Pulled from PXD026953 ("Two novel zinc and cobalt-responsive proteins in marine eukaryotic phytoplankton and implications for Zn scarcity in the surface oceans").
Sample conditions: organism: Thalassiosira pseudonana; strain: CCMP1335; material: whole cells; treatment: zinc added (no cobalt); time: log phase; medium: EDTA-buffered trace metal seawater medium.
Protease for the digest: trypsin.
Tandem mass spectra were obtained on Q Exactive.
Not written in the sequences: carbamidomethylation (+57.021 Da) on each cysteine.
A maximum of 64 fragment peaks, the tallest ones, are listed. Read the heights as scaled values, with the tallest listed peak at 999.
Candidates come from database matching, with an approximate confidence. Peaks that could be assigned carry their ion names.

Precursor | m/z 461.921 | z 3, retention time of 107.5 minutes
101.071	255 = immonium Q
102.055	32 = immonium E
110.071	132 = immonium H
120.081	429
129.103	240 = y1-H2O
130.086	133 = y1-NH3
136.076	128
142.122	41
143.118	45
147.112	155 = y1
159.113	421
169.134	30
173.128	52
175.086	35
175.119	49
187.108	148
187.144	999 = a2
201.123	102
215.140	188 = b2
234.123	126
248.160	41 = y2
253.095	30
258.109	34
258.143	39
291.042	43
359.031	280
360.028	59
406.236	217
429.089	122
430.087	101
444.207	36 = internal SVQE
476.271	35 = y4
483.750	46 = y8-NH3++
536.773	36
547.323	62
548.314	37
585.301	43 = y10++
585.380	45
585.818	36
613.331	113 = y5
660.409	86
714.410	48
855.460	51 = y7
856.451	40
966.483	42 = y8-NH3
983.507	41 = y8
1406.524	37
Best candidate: TLSVQEIHDITK (prob. 99%)
Mods: none | Calculated monoisotopic mass: 1382.7405 Da | Intensity explained: 47% | Cleavages seen: 7 of 11 | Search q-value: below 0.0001 | Protein match: Carbamoyl phosphate synthase arginine-specific large chain (THAPSDRAFT_40323, B8BZG0)